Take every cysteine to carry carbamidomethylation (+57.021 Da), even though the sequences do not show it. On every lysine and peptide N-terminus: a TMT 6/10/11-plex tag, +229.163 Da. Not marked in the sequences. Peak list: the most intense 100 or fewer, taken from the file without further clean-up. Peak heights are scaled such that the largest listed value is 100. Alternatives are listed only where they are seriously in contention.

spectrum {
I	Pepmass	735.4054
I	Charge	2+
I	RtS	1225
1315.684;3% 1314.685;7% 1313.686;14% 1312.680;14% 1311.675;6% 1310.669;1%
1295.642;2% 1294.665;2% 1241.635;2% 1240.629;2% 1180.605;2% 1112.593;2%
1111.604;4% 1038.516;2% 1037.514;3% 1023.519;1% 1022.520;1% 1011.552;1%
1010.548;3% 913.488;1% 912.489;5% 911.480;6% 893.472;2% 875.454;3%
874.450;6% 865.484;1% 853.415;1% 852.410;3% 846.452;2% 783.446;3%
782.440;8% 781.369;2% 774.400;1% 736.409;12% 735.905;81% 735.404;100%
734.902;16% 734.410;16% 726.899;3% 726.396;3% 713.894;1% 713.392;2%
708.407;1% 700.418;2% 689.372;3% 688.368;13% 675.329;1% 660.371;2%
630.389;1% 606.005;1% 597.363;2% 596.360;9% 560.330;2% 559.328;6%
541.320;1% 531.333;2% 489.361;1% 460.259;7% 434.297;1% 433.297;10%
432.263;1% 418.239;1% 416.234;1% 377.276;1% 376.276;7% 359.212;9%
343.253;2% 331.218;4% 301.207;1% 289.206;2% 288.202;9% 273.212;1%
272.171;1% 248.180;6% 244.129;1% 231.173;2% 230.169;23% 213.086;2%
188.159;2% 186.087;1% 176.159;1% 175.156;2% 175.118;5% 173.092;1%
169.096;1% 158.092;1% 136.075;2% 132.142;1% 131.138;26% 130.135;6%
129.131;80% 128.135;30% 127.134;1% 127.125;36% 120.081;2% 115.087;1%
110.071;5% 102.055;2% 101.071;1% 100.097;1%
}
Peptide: ETVEWYGK
Match probability: 99%
Elemental formula: C63[13C]8H106N12[15N]2O19
Calculated monoisotopic mass: 1468.7968 Da
Precursor mass error: -0.4 ppm
Matched intensity: 78%
Fragment matches: 102.055: immonium E; 127.125: reporter ion; 127.134: reporter ion; 128.135: reporter ion; 129.131: reporter ion; 130.135: reporter ion; 131.138: reporter ion; 132.142: reporter ion M+1; 136.075: immonium Y; 230.169: whole tag; 231.173: whole tag M+1; 331.218: a1; 359.212: b1; 376.276: y1; 377.276: y1 M+1; 432.263: a2; 433.297: y2; 434.297: y2 M+1; 460.259: b2; 531.333: a3; 541.320: b3-H2O; 559.328: b3; 560.330: b3 M+1; 596.360: y3; 597.363: y3 M+1; 660.371: a4; 688.368: b4; 689.372: b4 M+1; 726.396: parent-H2O++; 726.899: parent-NH3++; 735.404: parent++; 735.905: parent++ M+1; 736.409: parent++ M+2; 782.440: y4; 783.446: y4 M+1; 846.452: a5; 874.450: b5; 875.454: b5 M+1; 893.472: y5-H2O; 911.480: y5; 912.489: y5 M+1; 913.488: y5 M+2; 1010.548: y6; 1011.552: y6 M+1; 1037.514: b6; 1038.516: b6 M+1; 1111.604: y7

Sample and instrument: Sampled organism(s): Qipengyuania flava. Conditions of this sample: strain: 21-3; genome: CP032228; material: cells; genotype: wild type; medium: 2216E marine broth in artificial seawater. The enzyme used for digestion was trypsin. For these measurements the instrument was Q Exactive Plus and fragmentation was done by HCD.